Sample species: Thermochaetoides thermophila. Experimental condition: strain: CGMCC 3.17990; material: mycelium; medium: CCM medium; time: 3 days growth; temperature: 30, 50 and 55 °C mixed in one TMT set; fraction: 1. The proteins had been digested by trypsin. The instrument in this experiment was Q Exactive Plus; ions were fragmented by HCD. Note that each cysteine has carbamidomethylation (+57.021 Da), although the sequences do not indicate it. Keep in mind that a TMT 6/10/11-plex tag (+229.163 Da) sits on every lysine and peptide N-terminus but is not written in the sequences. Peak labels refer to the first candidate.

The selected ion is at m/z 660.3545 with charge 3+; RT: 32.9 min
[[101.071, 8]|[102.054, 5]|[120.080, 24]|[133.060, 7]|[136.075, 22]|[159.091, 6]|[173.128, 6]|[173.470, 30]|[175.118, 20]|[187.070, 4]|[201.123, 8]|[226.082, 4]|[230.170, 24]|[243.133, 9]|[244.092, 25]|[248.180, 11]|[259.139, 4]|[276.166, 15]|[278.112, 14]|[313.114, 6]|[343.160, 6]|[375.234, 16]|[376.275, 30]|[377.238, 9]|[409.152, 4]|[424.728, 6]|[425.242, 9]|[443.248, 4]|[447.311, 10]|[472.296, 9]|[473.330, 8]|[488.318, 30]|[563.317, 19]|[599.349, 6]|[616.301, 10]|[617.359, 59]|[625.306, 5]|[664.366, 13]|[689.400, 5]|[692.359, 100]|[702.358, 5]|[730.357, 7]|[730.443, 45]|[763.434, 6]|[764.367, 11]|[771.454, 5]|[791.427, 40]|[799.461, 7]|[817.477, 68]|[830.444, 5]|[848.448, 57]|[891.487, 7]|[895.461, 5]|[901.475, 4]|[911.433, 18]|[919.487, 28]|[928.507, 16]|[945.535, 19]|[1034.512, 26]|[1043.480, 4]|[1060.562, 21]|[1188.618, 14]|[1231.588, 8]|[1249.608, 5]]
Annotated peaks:
- 692.359: b3
- 817.477: y7
- 617.359: y5
- 848.448: b5
- 730.443: y6
- 791.427: b4
- 488.318: y4
- 919.487: b6
- 1034.512: b7
- 244.092: int(DQ)
- 120.080: immonium F
- 230.170: intact tag
- 1060.562: y9
- 175.118: y1
- 563.317: b2
- 945.535: y8
- 928.507: y8-NH3
- 375.234: y3
- 276.166: y2
- 1188.618: y11
- 664.366: a3
- 243.133: int(LE)
- 377.238: b1
- 1231.588: b9-H2O
- 101.071: immonium Q
- 201.123: int(SL)
- 799.461: y7-H2O
- 891.487: a6
- 763.434: a4
- 159.091: immonium W
- 599.349: y5-H2O
- 343.160: int(VGAD)
- 173.128: int(SL-CO)
- 830.444: b5-H2O
- 102.054: immonium E
- 1249.608: b9
- 259.139: y2-NH3
- 443.248: int(SLEL)
- 901.475: b6-H2O
- 187.070: int(AD)
Top candidate: FWEVGADQSLELVTR [confident]
Mods: only the fixed ones
Error: +2.7 ppm
Intensity explained: 77%
Organism: Chaetomium thermophilum
Observed mass: 1978.042 Da
Order taken from the database: none